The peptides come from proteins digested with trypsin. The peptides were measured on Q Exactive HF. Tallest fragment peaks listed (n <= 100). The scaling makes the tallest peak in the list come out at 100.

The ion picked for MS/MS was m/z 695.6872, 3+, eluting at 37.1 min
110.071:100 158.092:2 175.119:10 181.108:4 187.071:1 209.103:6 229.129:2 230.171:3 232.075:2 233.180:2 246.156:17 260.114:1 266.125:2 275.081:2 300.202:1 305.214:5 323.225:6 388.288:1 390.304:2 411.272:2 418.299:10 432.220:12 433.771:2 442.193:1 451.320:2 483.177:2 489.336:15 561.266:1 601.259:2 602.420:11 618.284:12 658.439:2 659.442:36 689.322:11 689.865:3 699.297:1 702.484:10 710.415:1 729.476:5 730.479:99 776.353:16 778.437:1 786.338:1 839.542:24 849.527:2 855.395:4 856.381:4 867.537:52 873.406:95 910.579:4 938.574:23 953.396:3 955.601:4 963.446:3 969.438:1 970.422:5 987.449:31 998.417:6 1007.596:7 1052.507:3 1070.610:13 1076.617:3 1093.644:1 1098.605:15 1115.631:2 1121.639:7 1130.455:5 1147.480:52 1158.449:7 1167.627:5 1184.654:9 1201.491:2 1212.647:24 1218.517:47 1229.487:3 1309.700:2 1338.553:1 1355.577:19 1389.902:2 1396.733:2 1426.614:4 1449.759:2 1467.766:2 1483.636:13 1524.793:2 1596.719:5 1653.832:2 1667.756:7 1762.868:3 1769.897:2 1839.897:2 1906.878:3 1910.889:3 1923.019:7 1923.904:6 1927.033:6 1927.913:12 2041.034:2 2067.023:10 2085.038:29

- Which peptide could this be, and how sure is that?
  [TMTpro]-LAIGAHAC[Carbamidomethyl]NPSAGEGEAR [near certain]

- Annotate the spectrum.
  110.071 -> imm. H, 158.092 -> y1-NH3, 175.119 -> y1, 181.108 -> AH-CO internal, 187.071 -> GE internal, 209.103 -> AH internal, 229.129 -> y2-NH3, 232.075 -> AC[Carbamidomethyl] internal, 246.156 -> y2, 266.125 -> GAH internal, 275.081 -> C[Carbamidomethyl]N internal, 305.214 -> whole tag, 390.304 -> a1, 418.299 -> b1, 432.220 -> y4, 442.193 -> PSAGE internal, 483.177 -> HAC[Carbamidomethyl]N internal, 489.336 -> b2, 561.266 -> y5, 601.259 -> y6-NH3, 602.420 -> b3, 618.284 -> y6, 659.442 -> b4, 689.322 -> y7, 689.865 -> b11-H2O++, 702.484 -> a5, 730.479 -> b5, 776.353 -> y8, 839.542 -> a6, 849.527 -> b6-H2O, 855.395 -> y9-H2O, 856.381 -> y9-NH3, 867.537 -> b6, 873.406 -> y9, 910.579 -> a7, 938.574 -> b7, 969.438 -> y10-H2O, 970.422 -> y10-NH3, 987.449 -> y10, 1070.610 -> a8, 1098.605 -> b8, 1130.455 -> y11-NH3, 1147.480 -> y11, 1184.654 -> a9, 1201.491 -> y12-NH3, 1212.647 -> b9, 1218.517 -> y12, 1309.700 -> b10, 1338.553 -> y13-NH3, 1355.577 -> y13, 1396.733 -> b11, 1426.614 -> y14, 1449.759 -> b12-H2O, 1467.766 -> b12, 1483.636 -> y15, 1524.793 -> b13, 1596.719 -> y16, 1653.832 -> b14, 1667.756 -> y17, 1839.897 -> b16, 2085.038 -> precursor

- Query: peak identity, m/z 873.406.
  Identity of m/z 873.406: y9 - the last 9 residues (PSAGEGEAR), charge 1+.

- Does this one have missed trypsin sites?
  None.